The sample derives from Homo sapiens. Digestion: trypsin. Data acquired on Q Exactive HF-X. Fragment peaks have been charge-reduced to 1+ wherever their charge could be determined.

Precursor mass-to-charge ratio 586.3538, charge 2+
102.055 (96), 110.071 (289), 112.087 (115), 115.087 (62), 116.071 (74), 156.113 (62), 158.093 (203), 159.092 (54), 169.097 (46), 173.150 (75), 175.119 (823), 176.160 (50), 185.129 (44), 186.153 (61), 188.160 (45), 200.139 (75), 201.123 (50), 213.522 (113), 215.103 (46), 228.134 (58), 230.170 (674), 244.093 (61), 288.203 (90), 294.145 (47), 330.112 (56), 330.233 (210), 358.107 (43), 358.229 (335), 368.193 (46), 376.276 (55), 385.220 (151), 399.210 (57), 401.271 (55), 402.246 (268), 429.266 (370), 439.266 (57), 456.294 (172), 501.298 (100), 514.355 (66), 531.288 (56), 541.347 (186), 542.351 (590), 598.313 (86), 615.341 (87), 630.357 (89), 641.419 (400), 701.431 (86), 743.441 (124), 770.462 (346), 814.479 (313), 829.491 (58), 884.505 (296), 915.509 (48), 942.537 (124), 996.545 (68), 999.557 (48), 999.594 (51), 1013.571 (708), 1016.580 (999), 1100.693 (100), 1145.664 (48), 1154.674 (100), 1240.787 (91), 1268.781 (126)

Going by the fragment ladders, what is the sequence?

The 2+ precursor at m/z 586.3538 corresponds to a neutral mass of 1170.693 Da.

In the y series, reading runs from the C-terminus and begins at water plus a proton (19.018):
y1 175.119: +156.101 = R
y2 288.203: +113.084 = L/I
y3 402.246: +114.043 = N
y4 531.288: +129.042 = E
y5 630.357: +99.069 = V
y6 743.441: +113.084 = L/I
y7 814.479: +71.038 = A
Delta (MH+ - last y): 357.22 = Q with the terminal +229.16

b ladder, starting at 1.007 for a proton, read from the N-terminus:
b1 358.229: +357.222 = Q with the terminal +229.16
b2 429.266: +71.037 = A
b3 542.351: +113.085 = L/I
b4 641.419: +99.068 = V
b5 770.462: +129.043 = E
b6 884.505: +114.043 = N
Mass difference, last b ion to MH+ minus H2O: 269.18 = perhaps L/I + R (order unknown)

The peptide [+229.1629]-QALVENLR is the match, with a theoretical mass of 1170.692 Da. Telling L from I takes more than these masses.

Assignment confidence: 0.99
Labelled peaks: 175.119 = y1; 288.203 = y2; 402.246 = y3; 531.288 = y4; 630.357 = y5; 743.441 = y6; 814.479 = y7; 358.229 = b1; 429.266 = b2; 542.351 = b3; 641.419 = b4; 770.462 = b5; 884.505 = b6; 158.093 = y1-NH3; 385.220 = y3-NH3; 330.233 = a1; 401.271 = a2; 514.355 = a3; 185.129 = internal AL; 200.139 = internal NL-CO; 228.134 = internal NL; 244.093 = internal EN; 102.055 = immonium E; 112.087 = immonium R-NH3; 230.170 = tag ion